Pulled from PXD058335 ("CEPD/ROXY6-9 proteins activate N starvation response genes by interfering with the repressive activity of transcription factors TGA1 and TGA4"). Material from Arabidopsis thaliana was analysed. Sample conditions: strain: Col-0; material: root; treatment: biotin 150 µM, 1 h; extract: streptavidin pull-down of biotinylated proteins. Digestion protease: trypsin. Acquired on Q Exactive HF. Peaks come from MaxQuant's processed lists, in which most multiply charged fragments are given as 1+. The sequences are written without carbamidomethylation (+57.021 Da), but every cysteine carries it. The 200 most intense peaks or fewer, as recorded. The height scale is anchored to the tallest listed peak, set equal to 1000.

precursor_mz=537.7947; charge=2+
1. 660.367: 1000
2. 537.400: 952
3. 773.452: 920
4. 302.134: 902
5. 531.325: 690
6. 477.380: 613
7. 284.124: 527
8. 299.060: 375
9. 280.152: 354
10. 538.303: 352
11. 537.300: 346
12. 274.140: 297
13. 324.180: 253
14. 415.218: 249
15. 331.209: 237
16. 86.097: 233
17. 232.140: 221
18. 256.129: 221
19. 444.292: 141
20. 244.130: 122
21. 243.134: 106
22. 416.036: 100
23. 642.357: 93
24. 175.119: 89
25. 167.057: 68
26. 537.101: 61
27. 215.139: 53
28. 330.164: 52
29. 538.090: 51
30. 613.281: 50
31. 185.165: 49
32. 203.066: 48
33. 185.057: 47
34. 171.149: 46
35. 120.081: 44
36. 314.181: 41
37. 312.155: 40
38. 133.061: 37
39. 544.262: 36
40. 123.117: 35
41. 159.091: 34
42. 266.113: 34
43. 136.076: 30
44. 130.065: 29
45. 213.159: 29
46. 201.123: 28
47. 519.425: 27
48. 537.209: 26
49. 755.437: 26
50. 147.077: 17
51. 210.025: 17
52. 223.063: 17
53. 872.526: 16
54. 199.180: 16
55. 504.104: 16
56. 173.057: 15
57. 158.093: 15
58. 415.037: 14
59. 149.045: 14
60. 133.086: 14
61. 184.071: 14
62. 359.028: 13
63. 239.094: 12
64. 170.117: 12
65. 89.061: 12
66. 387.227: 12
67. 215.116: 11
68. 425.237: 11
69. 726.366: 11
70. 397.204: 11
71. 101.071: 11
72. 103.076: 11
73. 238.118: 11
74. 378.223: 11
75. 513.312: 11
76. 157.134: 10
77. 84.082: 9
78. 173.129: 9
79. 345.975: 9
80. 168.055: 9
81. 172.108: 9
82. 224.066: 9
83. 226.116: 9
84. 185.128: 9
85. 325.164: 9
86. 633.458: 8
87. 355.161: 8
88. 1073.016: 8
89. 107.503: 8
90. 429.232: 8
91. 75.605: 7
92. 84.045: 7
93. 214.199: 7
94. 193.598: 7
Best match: [Formyl]-SSVLESIVGR (more likely than not, 70%); S[Formyl]SVLESIVGR (less likely, 10%); SS[Formyl]VLESIVGR (less likely, 10%)
The site of the modification is ambiguous.
Peak identities (best match):
mz,ion
84.045,immonium E-H2O
86.097,immonium L/I
158.093,y1-NH3
173.129,int SI-CO
175.119,y1
185.057,b2-H2O
185.165,int VL-CO
201.123,int SI
203.066,b2
213.159,int VL
215.116,y2-NH3
215.139,int LE-CO
232.140,y2
243.134,int LE
274.140,a3
284.124,b3-H2O
302.134,b3
312.155,int LES-H2O
314.181,y3-NH3
330.164,int LES
331.209,y3
378.223,y7-H2O^2
387.227,y7^2
397.204,b4-H2O
415.218,b4
429.232,int SVLE
444.292,y4
513.312,y5-H2O
531.325,y5
544.262,b5
613.281,b6-H2O
642.357,y6-H2O
660.367,y6
726.366,b7-H2O
755.437,y7-H2O
773.452,y7
872.526,y8